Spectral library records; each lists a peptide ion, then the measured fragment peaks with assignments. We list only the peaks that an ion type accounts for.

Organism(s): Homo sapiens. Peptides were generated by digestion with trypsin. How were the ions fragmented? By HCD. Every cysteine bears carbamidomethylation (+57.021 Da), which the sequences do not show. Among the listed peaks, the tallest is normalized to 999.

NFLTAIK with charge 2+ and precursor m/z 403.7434
120.082 704 immonium F
129.103 310 y1-H2O
130.087 351 y1-NH3
147.113 462 y1
173.093 96 int TA
234.125 999 a2
245.094 76 b2-NH3
260.198 381 y2
262.120 60 b2
268.167 522 int LTA-H2O
286.178 184 int LTA
331.235 252 y3
432.283 832 y4
527.358 70 y5-H2O
545.370 754 y5
692.432 69 y6
Confidence: near certain